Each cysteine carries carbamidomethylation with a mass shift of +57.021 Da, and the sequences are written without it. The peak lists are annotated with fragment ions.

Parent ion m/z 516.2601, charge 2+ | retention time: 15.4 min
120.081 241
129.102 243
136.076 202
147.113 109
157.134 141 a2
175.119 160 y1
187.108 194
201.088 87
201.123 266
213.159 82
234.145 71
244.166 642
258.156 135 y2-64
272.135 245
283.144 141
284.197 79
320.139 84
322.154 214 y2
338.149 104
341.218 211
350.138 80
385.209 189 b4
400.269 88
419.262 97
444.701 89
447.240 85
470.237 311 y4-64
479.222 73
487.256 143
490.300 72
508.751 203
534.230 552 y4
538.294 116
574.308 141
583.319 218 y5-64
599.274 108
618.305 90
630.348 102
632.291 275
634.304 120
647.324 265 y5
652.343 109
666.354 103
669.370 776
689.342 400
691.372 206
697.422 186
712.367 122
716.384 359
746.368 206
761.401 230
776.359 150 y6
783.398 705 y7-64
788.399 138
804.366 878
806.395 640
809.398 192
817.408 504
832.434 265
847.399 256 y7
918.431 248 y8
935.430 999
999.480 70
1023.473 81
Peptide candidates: {"LAAEIPDM(ox)R": "probable"}
Modified residues: oxidation on M8; Theoretical neutral mass: 1030.5117 Da; Precursor error: -5.9 ppm; Backbone bonds with an ion: 7 of 8; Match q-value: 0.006; Source protein: Letm1 RBD domain-containing protein (CHLRE_12g538700v5, A8IVB2); Residues: 606-614; Precursor neutral mass: 1030.506 Da

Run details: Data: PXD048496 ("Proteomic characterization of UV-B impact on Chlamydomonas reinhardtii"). The analysed material came from Chlamydomonas reinhardtii. Recorded for this sample: material: cells, membrane-enriched pellet; treatment: control (UV-B blocked); time: 16 h; medium: High Salt Medium. The proteins underwent trypsin digestion. Tandem mass spectra were obtained on Q Exactive HF.